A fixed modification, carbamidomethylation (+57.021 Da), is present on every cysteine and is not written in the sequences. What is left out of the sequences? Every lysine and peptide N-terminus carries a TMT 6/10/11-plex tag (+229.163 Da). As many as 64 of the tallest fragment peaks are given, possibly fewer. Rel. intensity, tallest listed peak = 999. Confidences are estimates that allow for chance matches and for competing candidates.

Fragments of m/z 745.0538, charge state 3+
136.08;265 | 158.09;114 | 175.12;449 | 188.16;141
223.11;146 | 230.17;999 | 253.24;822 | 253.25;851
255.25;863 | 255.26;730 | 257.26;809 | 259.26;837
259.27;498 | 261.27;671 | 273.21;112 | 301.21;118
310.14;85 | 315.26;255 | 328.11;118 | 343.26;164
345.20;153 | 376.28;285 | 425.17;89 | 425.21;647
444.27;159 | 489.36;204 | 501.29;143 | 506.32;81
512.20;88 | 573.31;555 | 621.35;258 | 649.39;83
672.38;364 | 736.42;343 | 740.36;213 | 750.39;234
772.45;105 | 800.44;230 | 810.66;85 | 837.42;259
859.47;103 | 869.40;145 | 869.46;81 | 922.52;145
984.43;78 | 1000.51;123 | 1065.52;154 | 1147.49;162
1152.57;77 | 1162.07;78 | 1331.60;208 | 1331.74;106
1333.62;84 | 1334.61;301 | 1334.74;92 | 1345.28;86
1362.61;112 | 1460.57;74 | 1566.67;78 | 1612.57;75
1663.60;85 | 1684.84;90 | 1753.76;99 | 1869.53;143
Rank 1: DVEVQSPPDDSVSCIK, secure, 99%
Monoisotopic mass: 2232.1350 Da
Error: +2.1 ppm
Share of listed intensity explained: 23%
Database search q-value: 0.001
Neutral mass: 2232.140 Da
Ions assigned: 376.28 is y1, 489.36 is y2, 649.39 is y3, 736.42 is y4, 922.52 is y6, 1152.57 is y8, 345.20 is b1, 444.27 is b2, 573.31 is b3, 672.38 is b4, 800.44 is b5, 869.46 is b6-H2O, 772.45 is a5, 230.17 is intact tag
Looks chimeric with: LYDESIDSYR [z=2] - 175.12 is y1, 425.21 is y3, 506.32 is b2, 621.35 is b3, 740.36 is y6, 750.39 is b4, 837.42 is b5, 869.40 is y7, 984.43 is y8, 1147.49 is y9

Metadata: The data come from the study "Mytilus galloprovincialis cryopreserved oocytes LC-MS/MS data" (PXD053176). Organism of origin: Mytilus galloprovincialis. The sample: material: oocytes; multiplexed conditions: seawater control, DMSO 1.5 M, ethylene glycol 1.5 M, each cryoprotectant with flash freezing or monitored slow freezing; fraction: 2. The proteins underwent trypsin digestion. Note that the instrument was LTQ Orbitrap Elite.